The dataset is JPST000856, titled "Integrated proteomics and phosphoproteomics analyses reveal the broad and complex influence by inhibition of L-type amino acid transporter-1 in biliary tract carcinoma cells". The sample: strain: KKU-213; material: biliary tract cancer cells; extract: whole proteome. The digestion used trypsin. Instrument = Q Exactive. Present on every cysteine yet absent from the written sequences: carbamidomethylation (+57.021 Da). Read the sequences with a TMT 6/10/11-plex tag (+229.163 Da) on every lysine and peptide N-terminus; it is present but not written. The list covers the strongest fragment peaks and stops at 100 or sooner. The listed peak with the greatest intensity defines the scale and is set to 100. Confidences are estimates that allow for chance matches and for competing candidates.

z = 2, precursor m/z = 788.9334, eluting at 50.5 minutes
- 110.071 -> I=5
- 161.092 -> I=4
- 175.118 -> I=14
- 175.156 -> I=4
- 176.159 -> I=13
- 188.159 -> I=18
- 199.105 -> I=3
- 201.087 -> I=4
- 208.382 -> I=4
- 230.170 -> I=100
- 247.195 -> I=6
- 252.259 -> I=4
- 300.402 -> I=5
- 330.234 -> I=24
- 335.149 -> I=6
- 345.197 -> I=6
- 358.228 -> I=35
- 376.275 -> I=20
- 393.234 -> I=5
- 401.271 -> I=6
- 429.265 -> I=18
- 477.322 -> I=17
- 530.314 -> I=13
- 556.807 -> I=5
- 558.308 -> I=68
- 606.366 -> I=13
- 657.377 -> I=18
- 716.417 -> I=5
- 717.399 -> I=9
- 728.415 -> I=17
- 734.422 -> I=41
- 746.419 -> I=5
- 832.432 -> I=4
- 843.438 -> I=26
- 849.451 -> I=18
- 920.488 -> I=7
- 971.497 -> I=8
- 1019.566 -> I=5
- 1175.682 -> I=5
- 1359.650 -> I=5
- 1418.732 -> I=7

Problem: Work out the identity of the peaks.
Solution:
  201.087 internal AE
  230.170 cleaved tag
  330.234 a1
  358.228 b1
  376.275 y1
  401.271 a2
  429.265 b2
  477.322 y2
  530.314 a3
  558.308 b3
  606.366 y3
  657.377 b4
  716.417 y4-H2O
  717.399 y4-NH3
  728.415 b5
  734.422 y4
  843.438 b6
  849.451 y5
  920.488 y6
  971.497 b7

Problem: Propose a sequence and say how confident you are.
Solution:
1. QAEVAN[+0.9840]QETK (confidence 99%)

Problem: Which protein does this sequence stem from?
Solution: Non-histone chromosomal protein HMG-14 (HMGN1, P05114), residues 62 to 71.